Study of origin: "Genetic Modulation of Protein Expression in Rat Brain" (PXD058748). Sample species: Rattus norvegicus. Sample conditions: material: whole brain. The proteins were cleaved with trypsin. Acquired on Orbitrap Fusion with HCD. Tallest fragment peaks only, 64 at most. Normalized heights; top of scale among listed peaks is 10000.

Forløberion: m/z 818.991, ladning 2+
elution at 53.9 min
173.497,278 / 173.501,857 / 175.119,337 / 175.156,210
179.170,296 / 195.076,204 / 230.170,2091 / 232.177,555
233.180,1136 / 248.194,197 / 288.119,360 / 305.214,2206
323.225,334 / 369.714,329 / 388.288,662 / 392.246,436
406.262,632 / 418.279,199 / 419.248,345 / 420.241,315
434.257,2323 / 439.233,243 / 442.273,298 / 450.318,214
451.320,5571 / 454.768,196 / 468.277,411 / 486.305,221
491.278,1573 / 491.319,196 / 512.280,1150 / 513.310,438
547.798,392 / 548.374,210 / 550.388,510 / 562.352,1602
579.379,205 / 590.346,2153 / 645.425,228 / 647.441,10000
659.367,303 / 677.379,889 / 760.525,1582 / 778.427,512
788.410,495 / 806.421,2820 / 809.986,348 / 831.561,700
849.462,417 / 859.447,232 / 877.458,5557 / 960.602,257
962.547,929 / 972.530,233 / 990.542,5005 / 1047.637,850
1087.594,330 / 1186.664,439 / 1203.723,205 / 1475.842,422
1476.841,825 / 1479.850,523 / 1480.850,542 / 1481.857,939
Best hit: [TMTpro]-EGVSEALPVK[TMTpro], probability 99%
Modifications: a TMTpro tag on the N-terminus and a TMTpro tag on K10; Backbone bonds with an ion: 9 of 9; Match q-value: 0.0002; Source protein: RCR-type E3 ubiquitin transferase (Mycbp2, A0A8I6A2N3); Location: 3571-3580; Species: Rattus norvegicus; Precursor neutral mass: 1635.967 Da
Interpreted peaks:
y3: 647.44
y1: 451.32
b6: 877.46
b7: 990.54
b5: 806.42
b1: 434.26
intact tag: 305.21
b3: 590.35
a3: 562.35
y4: 760.53
b2: 491.28
a7: 962.55
b4: 677.38
y7: 1047.64
y5: 831.56
a1: 406.26
a5: 778.43
y2: 550.39
b5-H2O: 788.41
b9: 1186.66
a6: 849.46
SEA internal: 288.12
p-H2O 2+: 809.99
b8: 1087.59
b4-H2O: 659.37
y6: 960.60
b7-H2O: 972.53
b6-H2O: 859.45
y9: 1203.72